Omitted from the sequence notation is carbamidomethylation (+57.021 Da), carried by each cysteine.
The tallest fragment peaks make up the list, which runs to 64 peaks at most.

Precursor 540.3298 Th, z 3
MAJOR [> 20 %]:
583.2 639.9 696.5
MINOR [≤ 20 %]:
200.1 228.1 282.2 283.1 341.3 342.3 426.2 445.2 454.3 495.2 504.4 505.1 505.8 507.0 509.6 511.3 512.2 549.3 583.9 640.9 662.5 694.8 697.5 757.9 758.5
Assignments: y4 at 549.3; y10^2 at 639.9; y11^2 at 696.5; b2 at 228.1; b3 at 341.3; y6-NH3 at 758.5; a2 at 200.1; y9^2 or b5-H2O at 583.2
Best hit: NLLIFENLIDLK[Label:13C(6)15N(2)]R[Label:13C(6)15N(4)] - almost certain
Chemical formula: C62[13C]12H125N13[15N]6O20
Share of listed intensity explained: 82%
From protein: DNA-dependent protein kinase catalytic subunit (PRKDC, P78527)
Position in protein: 1974-1986
Organism: Homo sapiens
Precursor neutral mass: 1617.968 Da
Residues the ladder does not order: N1-L2, I4-I9, D10-R13

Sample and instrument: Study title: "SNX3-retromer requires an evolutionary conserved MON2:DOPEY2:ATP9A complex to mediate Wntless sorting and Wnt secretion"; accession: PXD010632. The sample was obtained from Homo sapiens. Sample details: strain: RPE-1; material: cell lysate; extract: GFP nanotrap immunoprecipitation; silac channels: GFP (light), GFP-SNX3 (medium), GFP-SNX12 (heavy). Digestion: trypsin. The fragmentation method was CID, and the measurements were made on LTQ Orbitrap Velos. Low-resolution MS/MS; allow 0.5 m/z on fragment masses.